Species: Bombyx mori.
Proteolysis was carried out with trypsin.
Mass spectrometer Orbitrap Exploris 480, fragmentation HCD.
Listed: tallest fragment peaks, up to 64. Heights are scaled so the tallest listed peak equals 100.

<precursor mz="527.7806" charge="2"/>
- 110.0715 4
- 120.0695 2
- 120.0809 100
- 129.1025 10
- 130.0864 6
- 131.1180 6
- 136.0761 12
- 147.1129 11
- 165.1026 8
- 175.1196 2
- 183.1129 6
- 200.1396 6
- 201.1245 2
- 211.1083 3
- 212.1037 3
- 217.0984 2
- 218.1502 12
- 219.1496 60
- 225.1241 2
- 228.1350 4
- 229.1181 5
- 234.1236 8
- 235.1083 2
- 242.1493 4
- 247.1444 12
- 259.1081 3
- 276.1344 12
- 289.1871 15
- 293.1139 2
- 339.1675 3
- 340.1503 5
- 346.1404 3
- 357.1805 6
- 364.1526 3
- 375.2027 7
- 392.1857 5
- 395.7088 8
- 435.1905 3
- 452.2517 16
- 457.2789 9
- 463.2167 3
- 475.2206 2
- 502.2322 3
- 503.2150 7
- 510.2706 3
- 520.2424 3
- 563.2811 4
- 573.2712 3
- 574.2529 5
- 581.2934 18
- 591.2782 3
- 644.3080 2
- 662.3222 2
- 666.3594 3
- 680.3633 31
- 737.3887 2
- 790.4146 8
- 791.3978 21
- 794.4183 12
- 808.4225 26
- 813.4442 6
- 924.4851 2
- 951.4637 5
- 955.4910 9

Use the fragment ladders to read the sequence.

The precursor ion at m/z 527.7806 carries charge 2+, so its neutral mass is 1053.547 Da.

We read the y series from the C-terminus, starting from water plus a proton (19.018):
y1 147.1129: +128.0951 = K
y2 218.1502: +71.0373 = A
y3 289.1871: +71.0369 = A
y4 452.2517: +163.0646 = Y
y5 581.2934: +129.0417 = E
y6 680.3633: +99.0699 = V
y7 808.4225: +128.0592 = Q
y8 955.4910: +147.0685 = F
Step from the last y ion to MH+: 99.06 = V

b series, reading in from the N-terminus, initial value a proton (1.007):
b2 247.1444: +246.1371 = tentatively F + V, order unknown
b3 375.2027: +128.0583 = Q

This spectrum was matched to VFQVEYAAK, which has a computed mass of 1053.549 Da.

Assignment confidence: very strong, 99%
Identified fragments:
120.0809: immonium F
219.1496: a2
680.3633: y6
808.4225: y7
791.3978: y7-NH3
581.2934: y5
452.2517: y4
289.1871: y3
218.1502: y2
136.0761: immonium Y
276.1344: int FQ
247.1444: b2
147.1129: y1
129.1025: y1-H2O
955.4910: y8
395.7088: y7-H2O²⁺
790.4146: y7-H2O
375.2027: b3
130.0864: y1-NH3
200.1396: y2-H2O
229.1181: int VE
563.2811: y5-H2O
228.1350: int QV
520.2424: int QVEY
364.1526: int EYA
463.2167: int VEYA
211.1083: int VE-H2O
346.1404: int EYA-H2O
435.1905: int EYAA
235.1083: int YA
201.1245: y2-NH3
293.1139: int EY